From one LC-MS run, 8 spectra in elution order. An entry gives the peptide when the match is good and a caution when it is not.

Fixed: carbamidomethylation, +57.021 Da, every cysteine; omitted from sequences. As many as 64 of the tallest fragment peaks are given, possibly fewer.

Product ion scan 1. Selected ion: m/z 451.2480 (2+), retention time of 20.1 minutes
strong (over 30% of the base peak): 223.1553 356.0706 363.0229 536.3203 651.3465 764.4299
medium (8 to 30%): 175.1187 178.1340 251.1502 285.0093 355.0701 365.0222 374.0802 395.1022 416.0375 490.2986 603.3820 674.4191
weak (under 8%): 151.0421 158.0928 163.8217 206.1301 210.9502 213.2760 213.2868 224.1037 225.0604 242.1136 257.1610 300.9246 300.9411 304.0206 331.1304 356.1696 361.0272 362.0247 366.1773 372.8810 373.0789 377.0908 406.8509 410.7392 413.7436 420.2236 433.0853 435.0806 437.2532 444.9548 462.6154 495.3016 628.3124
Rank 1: HIDVYVR [0.95]
Ions assigned:
158.0928 y1-NH3
175.1187 y1
223.1553 a2
251.1502 b2
257.1610 y2-NH3
366.1773 b3
420.2236 y3-NH3
437.2532 y3
536.3203 y4
628.3124 b5
651.3465 y5
764.4299 y6

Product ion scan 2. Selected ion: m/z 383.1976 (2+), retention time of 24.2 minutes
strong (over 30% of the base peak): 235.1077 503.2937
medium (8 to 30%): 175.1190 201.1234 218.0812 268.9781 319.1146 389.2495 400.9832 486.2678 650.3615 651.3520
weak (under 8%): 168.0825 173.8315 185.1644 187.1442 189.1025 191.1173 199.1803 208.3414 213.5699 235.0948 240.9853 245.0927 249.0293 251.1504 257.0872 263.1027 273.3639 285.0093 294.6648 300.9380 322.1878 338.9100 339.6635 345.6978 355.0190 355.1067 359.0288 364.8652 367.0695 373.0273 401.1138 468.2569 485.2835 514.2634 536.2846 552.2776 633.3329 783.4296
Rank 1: unknown

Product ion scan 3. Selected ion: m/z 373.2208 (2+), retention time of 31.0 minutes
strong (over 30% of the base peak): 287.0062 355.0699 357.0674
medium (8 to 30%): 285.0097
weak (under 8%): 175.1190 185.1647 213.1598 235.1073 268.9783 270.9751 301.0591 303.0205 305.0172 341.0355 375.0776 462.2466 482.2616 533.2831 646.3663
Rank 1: not identified

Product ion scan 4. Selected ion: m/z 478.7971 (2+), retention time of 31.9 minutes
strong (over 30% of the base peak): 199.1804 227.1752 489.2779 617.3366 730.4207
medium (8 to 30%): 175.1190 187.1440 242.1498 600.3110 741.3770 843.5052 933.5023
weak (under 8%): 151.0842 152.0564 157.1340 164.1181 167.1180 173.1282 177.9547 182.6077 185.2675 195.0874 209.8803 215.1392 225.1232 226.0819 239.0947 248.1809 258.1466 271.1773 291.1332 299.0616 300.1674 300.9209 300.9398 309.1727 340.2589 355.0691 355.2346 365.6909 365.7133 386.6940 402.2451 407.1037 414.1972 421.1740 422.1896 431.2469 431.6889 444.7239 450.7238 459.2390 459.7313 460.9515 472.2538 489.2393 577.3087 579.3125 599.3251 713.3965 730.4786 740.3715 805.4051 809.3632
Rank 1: LLIQSNIR [0.95]
Ions assigned:
175.1190 y1
199.1804 a2
227.1752 b2
242.1498 IQ internal
271.1773 y2-NH3
300.1674 y5-H2O²⁺
309.1727 y5²⁺
340.2589 b3
355.2346 LIQ internal
365.7133 y6²⁺
402.2451 y3
472.2538 y4-NH3
489.2779 y4
599.3251 y5-H2O
600.3110 y5-NH3
617.3366 y5
713.3965 y6-NH3
730.4207 y6
843.5052 y7

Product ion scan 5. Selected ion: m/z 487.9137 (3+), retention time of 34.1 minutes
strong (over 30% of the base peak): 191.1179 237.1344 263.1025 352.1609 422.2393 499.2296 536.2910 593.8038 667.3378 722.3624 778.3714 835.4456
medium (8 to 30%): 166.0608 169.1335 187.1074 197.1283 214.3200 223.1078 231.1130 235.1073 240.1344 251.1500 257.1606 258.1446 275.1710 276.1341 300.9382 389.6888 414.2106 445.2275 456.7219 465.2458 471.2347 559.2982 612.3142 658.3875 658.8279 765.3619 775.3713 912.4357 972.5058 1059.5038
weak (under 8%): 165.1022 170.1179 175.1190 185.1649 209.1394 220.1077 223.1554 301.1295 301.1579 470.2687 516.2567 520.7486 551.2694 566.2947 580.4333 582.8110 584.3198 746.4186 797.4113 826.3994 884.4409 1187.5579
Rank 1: GAFDVHIYHFQK [0.99]
Ions assigned:
209.1394 VH-CO internal
223.1554 HI-CO internal
235.1073 FD-CO internal
237.1344 VH internal
251.1500 HI internal
257.1606 y2-H2O
258.1446 y2-NH3
263.1025 FD internal
275.1710 y2
276.1341 b3
301.1295 YH internal
352.1609 DVH internal
414.2106 HIY internal
422.2393 y3
445.2275 y10³⁺
465.2458 DVHI internal
499.2296 FDVH internal
520.7486 b9²⁺
536.2910 y8²⁺
551.2694 HIYH internal
559.2982 y4
593.8038 y9²⁺
658.8279 y10-NH3²⁺
667.3378 y10²⁺
722.3624 y5
835.4456 y6
972.5058 y7
1187.5579 b10

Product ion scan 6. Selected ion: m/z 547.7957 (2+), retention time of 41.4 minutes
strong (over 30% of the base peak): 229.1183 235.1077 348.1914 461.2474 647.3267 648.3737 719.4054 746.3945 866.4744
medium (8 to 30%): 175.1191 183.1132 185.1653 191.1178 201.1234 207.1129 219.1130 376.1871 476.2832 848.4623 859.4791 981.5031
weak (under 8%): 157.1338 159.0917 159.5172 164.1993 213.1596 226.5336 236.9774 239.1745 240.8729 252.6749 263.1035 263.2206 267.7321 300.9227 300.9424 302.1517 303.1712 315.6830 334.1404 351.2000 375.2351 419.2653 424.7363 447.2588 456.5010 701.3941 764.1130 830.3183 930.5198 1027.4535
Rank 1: LDFATATSIR [0.95]
Ions assigned:
175.1191 y1
191.1178 FA-CO internal
201.1234 a2
219.1130 FA internal
229.1183 b2
263.1035 DF internal
315.6830 y6-H2O²⁺
334.1404 DFA internal
348.1914 a3
351.2000 y7-H2O²⁺
375.2351 y3
376.1871 b3
424.7363 y8-H2O²⁺
476.2832 y4
648.3737 y6
701.3941 y7-H2O
719.4054 y7
848.4623 y8-H2O
866.4744 y8
981.5031 y9
Likely co-fragmented peptide: YALVWGASAR (2+, m/z 547.29): b2 235.1077, b4 447.2588, y5 461.2474, y6 647.3267, y7 746.3945, y8 859.4791, y9 930.5198

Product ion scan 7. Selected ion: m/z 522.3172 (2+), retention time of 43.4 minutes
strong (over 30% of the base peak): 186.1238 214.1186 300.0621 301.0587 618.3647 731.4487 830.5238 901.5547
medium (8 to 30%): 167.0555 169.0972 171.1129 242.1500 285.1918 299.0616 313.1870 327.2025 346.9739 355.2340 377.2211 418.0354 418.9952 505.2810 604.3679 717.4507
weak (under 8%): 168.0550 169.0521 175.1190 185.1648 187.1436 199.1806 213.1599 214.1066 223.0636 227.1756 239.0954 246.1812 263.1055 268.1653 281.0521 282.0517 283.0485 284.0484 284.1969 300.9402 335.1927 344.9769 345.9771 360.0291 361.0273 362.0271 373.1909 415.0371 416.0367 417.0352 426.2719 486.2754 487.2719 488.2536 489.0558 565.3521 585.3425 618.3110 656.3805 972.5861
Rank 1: AAAVILQMVK [0.99]
Ions assigned:
171.1129 AV internal
185.1648 VI-CO internal
186.1238 a3
199.1806 IL-CO internal
213.1599 VI internal
214.1186 b3
227.1756 IL internal
242.1500 LQ internal
246.1812 y2
284.1969 AVI internal
285.1918 a4
313.1870 b4
355.2340 ILQ internal
373.1909 LQM internal
377.2211 y3
426.2719 b5
486.2754 ILQM internal
487.2719 y4-H2O
488.2536 y4-NH3
505.2810 y4
618.3647 y5
731.4487 y6
830.5238 y7
901.5547 y8
972.5861 y9

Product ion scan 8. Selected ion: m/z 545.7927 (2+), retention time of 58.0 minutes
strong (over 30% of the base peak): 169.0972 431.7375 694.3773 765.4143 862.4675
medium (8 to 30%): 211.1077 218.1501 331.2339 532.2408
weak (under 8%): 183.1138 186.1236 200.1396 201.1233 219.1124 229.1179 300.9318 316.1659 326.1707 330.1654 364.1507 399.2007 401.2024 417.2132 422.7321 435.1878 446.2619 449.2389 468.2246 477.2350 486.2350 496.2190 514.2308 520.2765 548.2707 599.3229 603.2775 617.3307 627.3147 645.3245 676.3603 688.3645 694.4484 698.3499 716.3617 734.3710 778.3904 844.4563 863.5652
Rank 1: [+42.0106]-SVPAFTDIAK [0.95]
Ions assigned:
169.0972 PA internal
200.1396 y2-H2O
201.1233 a2
211.1077 b2-H2O
218.1501 y2
219.1124 AF internal
229.1179 b2
316.1659 PAF internal
326.1707 b3
330.1654 TDI internal
331.2339 y3
364.1507 FTD internal
401.2024 TDIA internal
417.2132 PAFT internal
422.7321 y8-H2O²⁺
431.7375 y8²⁺
435.1878 AFTD internal
446.2619 y4
477.2350 FTDI internal
532.2408 PAFTD internal
617.3307 a6
627.3147 b6-H2O
645.3245 b6
676.3603 y6-H2O
694.3773 y6
765.4143 y7
844.4563 y8-H2O
862.4675 y8

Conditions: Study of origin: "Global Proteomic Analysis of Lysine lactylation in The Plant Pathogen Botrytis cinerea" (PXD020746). Experimental condition: organism: Botrytis cinerea; strain: B05.10; material: mycelium; genotype: wild type; medium: YEPD; extract: anti-lactyllysine enriched tryptic peptides. Digested with trypsin. The spectra come from Q Exactive HF, and fragmentation was by HCD.